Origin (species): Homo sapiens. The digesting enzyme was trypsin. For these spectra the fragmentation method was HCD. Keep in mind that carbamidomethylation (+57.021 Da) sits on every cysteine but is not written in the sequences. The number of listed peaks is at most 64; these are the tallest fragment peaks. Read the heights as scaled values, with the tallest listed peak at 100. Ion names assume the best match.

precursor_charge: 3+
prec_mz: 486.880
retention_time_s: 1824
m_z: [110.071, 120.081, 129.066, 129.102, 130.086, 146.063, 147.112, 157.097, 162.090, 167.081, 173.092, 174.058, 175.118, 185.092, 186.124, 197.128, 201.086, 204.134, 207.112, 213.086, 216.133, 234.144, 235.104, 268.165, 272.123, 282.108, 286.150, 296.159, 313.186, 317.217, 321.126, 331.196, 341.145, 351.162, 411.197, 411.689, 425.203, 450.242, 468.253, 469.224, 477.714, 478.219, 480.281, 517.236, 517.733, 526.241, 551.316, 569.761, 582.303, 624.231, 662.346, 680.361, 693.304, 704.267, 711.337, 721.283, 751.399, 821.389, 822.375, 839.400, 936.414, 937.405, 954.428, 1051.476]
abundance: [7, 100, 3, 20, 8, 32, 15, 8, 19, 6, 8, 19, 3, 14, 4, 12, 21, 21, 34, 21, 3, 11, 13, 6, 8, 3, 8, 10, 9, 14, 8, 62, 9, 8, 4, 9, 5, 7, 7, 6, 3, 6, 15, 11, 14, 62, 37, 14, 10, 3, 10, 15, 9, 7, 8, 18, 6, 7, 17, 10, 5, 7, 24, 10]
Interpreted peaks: imm(H) 110.071 | imm(F) 120.081 | y1-H2O 129.102 | y1-NH3 130.086 | a1 146.063 | y1 147.112 | y3-H2O++ 157.097 | internal SP-H2O 167.081 | b1 174.058 | internal SP 185.092 | internal PD 213.086 | y2-H2O 216.133 | y2 234.144 | y3-H2O 313.186 | b2 321.126 | y3 331.196 | internal PDQ 341.145 | y9+++ 351.162 | y7-H2O++ 411.197 | y7-NH3++ 411.689 | y4-H2O 450.242 | y4 468.253 | y8++ 477.714 | y9-H2O++ 517.236 | y9-NH3++ 517.733 | y9++ 526.241 | y10++ 569.761 | y5 582.303 | y6 711.337 | internal PDQENH 721.283 | y7-H2O 821.389 | y7-NH3 822.375 | y7 839.400 | y8-H2O 936.414 | y8-NH3 937.405 | y8 954.428 | y9 1051.476
Candidate: (ac)-MFSPDQENHPSK
Confidence in the match: 99%
Elemental formula: C62H91N17O22S
Calculated monoisotopic mass: 1457.6245 Da
Matched intensity: 66%
Organism: Homo sapiens
Precursor neutral mass: 1457.618 Da
Residues the ladder does not order: none